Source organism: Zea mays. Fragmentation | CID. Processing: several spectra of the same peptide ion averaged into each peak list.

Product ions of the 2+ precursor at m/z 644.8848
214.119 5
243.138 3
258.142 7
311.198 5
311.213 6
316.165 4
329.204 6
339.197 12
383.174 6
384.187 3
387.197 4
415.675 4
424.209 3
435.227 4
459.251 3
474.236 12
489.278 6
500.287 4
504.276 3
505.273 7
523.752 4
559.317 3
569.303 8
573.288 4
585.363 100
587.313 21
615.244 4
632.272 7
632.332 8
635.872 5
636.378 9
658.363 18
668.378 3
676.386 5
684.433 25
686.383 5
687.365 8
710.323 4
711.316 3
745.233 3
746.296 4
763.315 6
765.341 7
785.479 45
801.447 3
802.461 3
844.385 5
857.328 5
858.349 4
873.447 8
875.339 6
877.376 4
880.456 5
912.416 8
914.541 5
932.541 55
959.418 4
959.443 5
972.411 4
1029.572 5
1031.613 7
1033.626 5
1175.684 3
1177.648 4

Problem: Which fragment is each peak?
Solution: y(5) at 585.36, y(6) at 684.43, y(7) at 785.48, y(8) at 932.54, y(9) at 1031.61, y(11) at 1175.68, b(3) at 258.14, b(5) at 504.28, b(8) at 801.45, b(9) at 914.54, b(4)-H2O at 339.20, b(6)-H2O at 587.31, b(7)-H2O at 686.38, precursor-H2O 2+ at 635.87

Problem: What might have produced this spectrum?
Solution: LGSVFTVPIISR
Posterior probability: 99%

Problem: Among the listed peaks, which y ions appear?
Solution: y5, y6, y7, y8, y9 and y11.

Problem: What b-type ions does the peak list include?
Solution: b3, b5, b8 and b9.

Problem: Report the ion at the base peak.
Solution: m/z 585.363 represents y(5), namely the last 5 residues (PIISR), charge 1+.

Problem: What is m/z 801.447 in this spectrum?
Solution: m/z 801.447 is identified as b(8), representing the first 8 residues (LGSVFTVP), charge 1+.